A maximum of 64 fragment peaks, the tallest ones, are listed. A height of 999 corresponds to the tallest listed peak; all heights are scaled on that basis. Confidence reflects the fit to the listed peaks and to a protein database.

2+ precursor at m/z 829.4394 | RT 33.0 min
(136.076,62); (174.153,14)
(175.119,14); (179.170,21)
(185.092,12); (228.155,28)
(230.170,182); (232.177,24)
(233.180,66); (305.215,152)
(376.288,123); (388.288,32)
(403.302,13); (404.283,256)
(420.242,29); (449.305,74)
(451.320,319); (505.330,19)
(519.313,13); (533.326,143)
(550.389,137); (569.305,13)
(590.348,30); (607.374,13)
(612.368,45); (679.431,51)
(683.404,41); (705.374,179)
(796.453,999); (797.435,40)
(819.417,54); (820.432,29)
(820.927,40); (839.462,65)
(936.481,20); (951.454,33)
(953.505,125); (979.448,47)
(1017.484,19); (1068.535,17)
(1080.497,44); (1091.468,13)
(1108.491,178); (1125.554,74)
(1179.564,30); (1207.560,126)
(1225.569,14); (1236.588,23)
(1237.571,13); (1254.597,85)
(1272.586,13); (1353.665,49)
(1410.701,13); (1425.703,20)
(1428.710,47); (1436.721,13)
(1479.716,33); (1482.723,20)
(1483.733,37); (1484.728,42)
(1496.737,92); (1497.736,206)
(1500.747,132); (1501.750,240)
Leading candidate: [+304.2071]-VEGDNC[+57.0215]EVK[+304.2071], firm, 99%
Chemical formula: C57[13C]14H118N14[15N]4O24S
Precursor mass error: +0.3 ppm
Share of listed intensity explained: 47%
Backbone bonds with an ion: 8 of 8
Species: Homo sapiens
Order not shown by the fragments: none
Fragment annotation:
(136.076,62) [n/a]; (174.153,14) [n/a]
(175.119,14) [n/a]; (179.170,21) [n/a]
(185.092,12) [n/a]; (228.155,28) [n/a]
(230.170,182) [n/a]; (232.177,24) [n/a]
(233.180,66) [n/a]; (305.215,152) [whole tag]
(376.288,123) [a1]; (388.288,32) [n/a]
(403.302,13) [n/a]; (404.283,256) [b1]
(420.242,29) [n/a]; (449.305,74) [n/a]
(451.320,319) [y1]; (505.330,19) [a2]
(519.313,13) [n/a]; (533.326,143) [b2]
(550.389,137) [y2]; (569.305,13) [n/a]
(590.348,30) [b3]; (607.374,13) [n/a]
(612.368,45) [n/a]; (679.431,51) [y3]
(683.404,41) [n/a]; (705.374,179) [b4]
(796.453,999) [n/a]; (797.435,40) [n/a]
(819.417,54) [b5]; (820.432,29) [prec-H2O²⁺]
(820.927,40) [prec-NH3²⁺]; (839.462,65) [y4]
(936.481,20) [y5-NH3]; (951.454,33) [a6]
(953.505,125) [y5]; (979.448,47) [b6]
(1017.484,19) [n/a]; (1068.535,17) [y6]
(1080.497,44) [a7]; (1091.468,13) [b7-NH3]
(1108.491,178) [b7]; (1125.554,74) [y7]
(1179.564,30) [a8]; (1207.560,126) [b8]
(1225.569,14) [n/a]; (1236.588,23) [y8-H2O]
(1237.571,13) [y8-NH3]; (1254.597,85) [y8]
(1272.586,13) [n/a]; (1353.665,49) [n/a]
(1410.701,13) [n/a]; (1425.703,20) [n/a]
(1428.710,47) [n/a]; (1436.721,13) [n/a]
(1479.716,33) [n/a]; (1482.723,20) [n/a]
(1483.733,37) [n/a]; (1484.728,42) [n/a]
(1496.737,92) [n/a]; (1497.736,206) [n/a]
(1500.747,132) [n/a]; (1501.750,240) [n/a]

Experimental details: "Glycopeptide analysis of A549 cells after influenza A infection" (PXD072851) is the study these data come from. Cells lysed in strong lysis buffer, trypsin digestion, TMT labelling, glycopeptide enrichment with phenylboronic acid beads (glyco proteome), off-line pre-fractionation, nano-LC-MS/MS on Orbitrap (Q Exactive Plus / Exploris 480). Sample conditions: organism: Homo sapiens; influenza A virus; strain: A549; material: cells; fraction: F14. Cleaved with trypsin. The experiment used HCD for fragmentation.